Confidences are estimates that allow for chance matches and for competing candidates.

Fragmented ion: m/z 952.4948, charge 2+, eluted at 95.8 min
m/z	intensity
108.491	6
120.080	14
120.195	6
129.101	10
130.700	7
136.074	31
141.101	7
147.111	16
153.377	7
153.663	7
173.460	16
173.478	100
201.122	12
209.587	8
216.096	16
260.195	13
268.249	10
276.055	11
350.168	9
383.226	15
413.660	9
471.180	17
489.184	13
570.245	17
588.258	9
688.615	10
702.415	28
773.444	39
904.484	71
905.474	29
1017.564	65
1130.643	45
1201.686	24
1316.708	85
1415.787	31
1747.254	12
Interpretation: GDTNTVDALLMATNQVLK (very strong, 99%)
Modifications: none
Calculated mass: 1902.9721 Da
Precursor error: +1.6 ppm
Share of listed intensity explained: 61%
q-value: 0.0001
Measured neutral mass: 1902.975 Da
Stretches of unproven order: G1-T5, T13-V16
Matched peaks: [(1316.708, "y12"), (904.484, "y8"), (1017.564, "y9"), (1130.643, "y10"), (773.444, "y7"), (1415.787, "y13"), (702.415, "y6"), (1201.686, "y11"), (471.180, "b5-H2O"), (570.245, "b6-H2O"), (147.111, "y1"), (216.096, "int TN"), (260.195, "y2"), (201.122, "int TV"), (129.101, "y1-H2O"), (588.258, "b6")]

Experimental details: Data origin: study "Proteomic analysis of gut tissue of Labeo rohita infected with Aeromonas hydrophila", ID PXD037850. Organism: Labeo rohita. Recorded for this sample: material: intestine tissue; treatment: vehicle (PBS injection); time: 48 hours post infection. Peptides were generated by digestion with trypsin. MS2 spectra: HCD, acquired on Orbitrap Fusion.